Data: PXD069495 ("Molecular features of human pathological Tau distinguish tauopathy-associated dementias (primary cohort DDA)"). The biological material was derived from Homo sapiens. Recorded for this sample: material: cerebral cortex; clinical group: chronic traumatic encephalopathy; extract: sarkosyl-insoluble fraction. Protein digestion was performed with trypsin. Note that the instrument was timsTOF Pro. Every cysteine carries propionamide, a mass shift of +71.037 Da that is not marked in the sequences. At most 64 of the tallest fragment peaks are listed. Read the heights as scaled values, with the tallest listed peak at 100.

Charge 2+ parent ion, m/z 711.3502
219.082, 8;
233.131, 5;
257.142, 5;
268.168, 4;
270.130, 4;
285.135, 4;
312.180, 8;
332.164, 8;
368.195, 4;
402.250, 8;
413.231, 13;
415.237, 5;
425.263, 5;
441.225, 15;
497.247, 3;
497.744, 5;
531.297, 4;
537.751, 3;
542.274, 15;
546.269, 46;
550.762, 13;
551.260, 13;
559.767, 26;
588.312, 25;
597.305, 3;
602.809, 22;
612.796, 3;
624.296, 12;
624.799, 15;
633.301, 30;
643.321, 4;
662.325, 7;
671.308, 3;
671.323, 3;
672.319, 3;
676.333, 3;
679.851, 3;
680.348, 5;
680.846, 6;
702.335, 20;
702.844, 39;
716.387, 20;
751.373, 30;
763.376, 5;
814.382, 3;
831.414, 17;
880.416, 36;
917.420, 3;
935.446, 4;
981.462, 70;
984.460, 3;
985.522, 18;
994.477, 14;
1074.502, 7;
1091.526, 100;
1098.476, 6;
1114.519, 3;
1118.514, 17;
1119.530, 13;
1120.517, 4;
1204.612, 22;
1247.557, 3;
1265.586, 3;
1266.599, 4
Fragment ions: 402.250: y3 +LNR, 531.297: y4 +E, 588.312: y5 +G, 751.373: y6 +Y, 880.416: y7 +E, 981.462: y8 +T, 1118.514: y9 +H, 559.767: y9++, 1265.586: y10 +F, 633.301: y10++, 441.225: b4, 542.274: b5 +T, 671.308: b6 +E, 1247.557: b11, 624.296: b11++, 550.762: y9-H2O++, 551.260: y9-NH3++, 413.231: a4, 643.321: a6, 702.335: p-H2O++, 702.844: p-NH3++, 257.142: internal FH-CO, 285.135: internal FH, 624.799: b11++ 13C, 1266.599: y10 13C
Potential peptides: {"GVFHTEYGELNR": "99%"}
Mods: none; Formula: C63H92N18O20; Precursor mass error: +8.7 ppm; Organism: Homo sapiens; Cleavage: one end was not made by the enzyme; Residues whose order the peaks leave open: G1-V2, L10-N11